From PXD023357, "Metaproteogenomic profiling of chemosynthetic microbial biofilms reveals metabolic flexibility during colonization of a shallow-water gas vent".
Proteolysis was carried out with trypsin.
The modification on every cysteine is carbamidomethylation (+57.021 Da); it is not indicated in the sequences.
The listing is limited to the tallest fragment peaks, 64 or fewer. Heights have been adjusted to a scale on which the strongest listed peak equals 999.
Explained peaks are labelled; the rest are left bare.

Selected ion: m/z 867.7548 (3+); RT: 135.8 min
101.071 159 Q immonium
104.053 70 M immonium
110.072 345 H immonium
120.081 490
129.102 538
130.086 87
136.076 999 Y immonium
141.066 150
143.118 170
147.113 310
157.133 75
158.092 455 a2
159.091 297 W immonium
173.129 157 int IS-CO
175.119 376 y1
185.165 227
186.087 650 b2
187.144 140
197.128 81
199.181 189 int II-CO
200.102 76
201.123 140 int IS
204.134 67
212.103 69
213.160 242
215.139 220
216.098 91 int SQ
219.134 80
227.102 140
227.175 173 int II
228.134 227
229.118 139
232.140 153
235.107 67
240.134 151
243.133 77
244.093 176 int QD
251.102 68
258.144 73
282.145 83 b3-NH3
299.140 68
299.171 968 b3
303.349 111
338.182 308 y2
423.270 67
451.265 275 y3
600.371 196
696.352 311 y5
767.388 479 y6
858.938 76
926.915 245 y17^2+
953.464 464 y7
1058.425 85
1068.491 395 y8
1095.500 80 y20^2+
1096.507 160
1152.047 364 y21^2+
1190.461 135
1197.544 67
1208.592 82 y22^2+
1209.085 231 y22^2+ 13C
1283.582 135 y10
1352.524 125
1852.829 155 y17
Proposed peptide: NAIISIHPGAGGTESQDWANMLYR
ID confidence: confident
Modifications: none
Chemical formula: C113H173N33O36S
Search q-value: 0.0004
Measured neutral mass: 2600.243 Da
Order taken from the database: N1-A2, S5-H7, P8-E14, S15-Q16, N20-M21